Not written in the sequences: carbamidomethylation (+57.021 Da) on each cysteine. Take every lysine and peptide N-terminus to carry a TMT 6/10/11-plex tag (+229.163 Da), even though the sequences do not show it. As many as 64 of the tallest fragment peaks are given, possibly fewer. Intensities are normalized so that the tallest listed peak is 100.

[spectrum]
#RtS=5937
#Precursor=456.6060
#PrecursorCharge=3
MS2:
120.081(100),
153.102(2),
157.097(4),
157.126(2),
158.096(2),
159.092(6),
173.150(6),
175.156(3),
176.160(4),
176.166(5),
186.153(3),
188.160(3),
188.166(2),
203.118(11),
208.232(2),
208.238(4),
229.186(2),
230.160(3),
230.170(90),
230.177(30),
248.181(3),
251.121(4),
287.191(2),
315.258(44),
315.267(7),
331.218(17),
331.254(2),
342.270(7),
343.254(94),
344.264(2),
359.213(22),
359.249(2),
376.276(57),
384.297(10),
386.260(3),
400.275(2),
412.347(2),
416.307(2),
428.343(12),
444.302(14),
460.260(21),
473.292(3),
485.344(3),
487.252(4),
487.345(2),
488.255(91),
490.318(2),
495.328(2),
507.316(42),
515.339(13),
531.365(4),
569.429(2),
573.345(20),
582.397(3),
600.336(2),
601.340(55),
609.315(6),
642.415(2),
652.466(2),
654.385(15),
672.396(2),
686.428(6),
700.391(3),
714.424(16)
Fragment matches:
  376.28 y1
  507.32 y2
  654.39 y3
  359.21 b1
  488.26 b2
  601.34 b3
  714.42 b4
  359.25 y1-NH3
  331.22 a1
  460.26 a2
  573.35 a3
  686.43 a4
  120.08 Imm-F
  230.17 intact tag
Candidate peptides:
#1 EELLFMK: almost certain
Mods: only the fixed ones | Chemical formula: C58[13C]8H108N10[15N]2O16S | Monoisotopic mass: 1366.7936 Da | Backbone bonds with an ion: 6 of 6 | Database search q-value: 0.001 | Protein match: Keratin, type I cytoskeletal 18 (KRT18, P05783) | Residues: 208-214 | Observed mass: 1366.796 Da | Order taken from the database: none

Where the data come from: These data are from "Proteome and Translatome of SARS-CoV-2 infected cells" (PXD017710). The biological material was derived from Homo sapiens. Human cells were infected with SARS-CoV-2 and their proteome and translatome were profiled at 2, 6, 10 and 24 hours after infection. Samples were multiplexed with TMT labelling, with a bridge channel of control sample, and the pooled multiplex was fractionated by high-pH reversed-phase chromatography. Digested with trypsin. The fragmentation method was HCD, and the measurements were made on Q Exactive HF.